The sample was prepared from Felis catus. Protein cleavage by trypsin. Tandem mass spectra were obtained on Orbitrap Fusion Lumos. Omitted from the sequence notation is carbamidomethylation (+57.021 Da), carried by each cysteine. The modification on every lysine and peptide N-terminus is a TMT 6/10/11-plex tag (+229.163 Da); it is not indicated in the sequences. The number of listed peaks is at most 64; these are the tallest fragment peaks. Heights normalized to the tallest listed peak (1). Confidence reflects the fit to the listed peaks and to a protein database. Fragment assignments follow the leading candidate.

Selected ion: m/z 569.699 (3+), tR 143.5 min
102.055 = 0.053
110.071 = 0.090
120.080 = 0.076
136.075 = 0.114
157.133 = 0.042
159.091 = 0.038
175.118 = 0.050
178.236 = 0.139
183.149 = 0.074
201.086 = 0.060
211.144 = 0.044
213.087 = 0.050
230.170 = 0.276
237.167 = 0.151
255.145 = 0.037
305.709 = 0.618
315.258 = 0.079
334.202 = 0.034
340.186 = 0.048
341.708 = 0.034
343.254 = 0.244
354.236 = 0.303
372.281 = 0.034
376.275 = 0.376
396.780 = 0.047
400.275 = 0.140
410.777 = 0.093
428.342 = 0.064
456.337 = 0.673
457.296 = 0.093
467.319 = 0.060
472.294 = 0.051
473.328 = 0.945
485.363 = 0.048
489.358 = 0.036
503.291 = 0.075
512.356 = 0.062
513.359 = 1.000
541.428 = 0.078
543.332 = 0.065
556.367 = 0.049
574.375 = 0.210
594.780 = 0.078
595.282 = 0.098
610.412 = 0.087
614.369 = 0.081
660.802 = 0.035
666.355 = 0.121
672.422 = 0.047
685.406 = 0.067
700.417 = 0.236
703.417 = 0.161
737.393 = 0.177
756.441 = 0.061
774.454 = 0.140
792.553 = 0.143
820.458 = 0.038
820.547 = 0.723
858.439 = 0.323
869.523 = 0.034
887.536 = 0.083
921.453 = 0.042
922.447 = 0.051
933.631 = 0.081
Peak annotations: 102.055: imm(E), 183.149: int(LP-CO), 201.086: int(AE), 211.144: int(LP), 230.170: whole tag, 237.167: y2^2, 372.281: a2, 376.275: y1, 400.275: b2, 473.328: y2, 485.363: a3, 513.359: b3, 556.367: y3-H2O, 574.375: y3, 610.412: b4, 685.406: y4-H2O, 703.417: y4, 756.441: y5-H2O, 774.454: y5, 792.553: a6, 820.547: b6, 869.523: y6-H2O, 887.536: y6, 933.631: b7
Candidate sequences:
1) GILPPILAETPK - very strong, 98%
Chemical formula: C75[13C]8H141N15[15N]2O20 | Calculated monoisotopic mass: 1706.0748 Da | Intensity explained: 52% | Taxon: Felis catus
Probably co-isolated: LEAAEDIAYQLSR/3 at m/z 569.98, with 175.118: y1, 472.294: b2, 503.291: y4, 543.332: b3, 614.369: b4, 666.355: y5, 737.393: y6, 858.439: b6